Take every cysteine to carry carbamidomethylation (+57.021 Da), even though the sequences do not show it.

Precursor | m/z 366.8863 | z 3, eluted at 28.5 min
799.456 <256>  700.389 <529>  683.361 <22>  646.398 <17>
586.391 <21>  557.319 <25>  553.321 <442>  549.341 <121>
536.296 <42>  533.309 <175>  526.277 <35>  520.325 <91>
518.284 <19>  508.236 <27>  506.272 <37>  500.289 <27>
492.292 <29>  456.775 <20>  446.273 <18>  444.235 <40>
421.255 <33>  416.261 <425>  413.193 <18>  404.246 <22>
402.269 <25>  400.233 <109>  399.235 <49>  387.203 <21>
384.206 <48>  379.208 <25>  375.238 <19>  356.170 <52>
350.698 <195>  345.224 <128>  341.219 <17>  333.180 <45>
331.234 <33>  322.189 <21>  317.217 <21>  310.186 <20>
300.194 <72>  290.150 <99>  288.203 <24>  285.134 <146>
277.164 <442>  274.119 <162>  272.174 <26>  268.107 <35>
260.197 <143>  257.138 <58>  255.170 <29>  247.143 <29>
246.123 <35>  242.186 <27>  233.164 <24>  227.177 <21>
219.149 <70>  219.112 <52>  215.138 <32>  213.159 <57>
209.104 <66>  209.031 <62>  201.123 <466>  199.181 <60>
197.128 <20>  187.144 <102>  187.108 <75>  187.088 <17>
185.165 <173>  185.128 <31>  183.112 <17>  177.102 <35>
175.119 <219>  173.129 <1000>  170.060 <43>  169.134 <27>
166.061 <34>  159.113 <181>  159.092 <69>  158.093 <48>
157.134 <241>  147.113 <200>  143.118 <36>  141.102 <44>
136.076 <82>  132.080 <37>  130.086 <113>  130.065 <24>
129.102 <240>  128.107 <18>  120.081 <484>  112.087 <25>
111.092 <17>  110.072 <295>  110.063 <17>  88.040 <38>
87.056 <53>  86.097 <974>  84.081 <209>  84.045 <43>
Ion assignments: int(SL-CO) (173.129), imm(L/I) (86.097), y6 (700.389), imm(F) (120.081), int(SL) (201.123), y5++ (277.164), y5 (553.321), y4 (416.261), imm(H) (110.072), y7 (799.456), y1 (175.119), y6++ (350.698), a2 (159.113), int(LV-CO) (185.165), int(FH) (285.134), y3 (345.224), y7++ (400.233), b2 (187.108), b3 (300.194), int(VF-CO) (219.149), int(HA) (209.104), int(FH-CO) (257.138), int(LV) (213.159), int(FHA) (356.170), y4-NH3 (399.235), y1-NH3 (158.093), int(VFH) (384.206), y5-NH3 (536.296), int(VF) (247.143), y9++ (500.289), imm(R-NH3) (112.087), int(HAGI) (379.208), y2 (288.203), y6-NH3 (683.361), y8++ (456.775), int(FHAG) (413.193), int(SL-H2O) (183.112)
Suggested sequence: VSLVFHAGIR - high
PTMs: none
Chemical formula: C51H83N15O12
Monoisotopic mass: 1097.6346 Da
Precursor mass error: +2.3 ppm
Cleavages seen: 9 of 9
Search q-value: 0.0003
Residues the ladder does not order: none

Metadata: Organism(s): Trichuris suis. The peptides result from digestion with trypsin. Instrument = Q Exactive.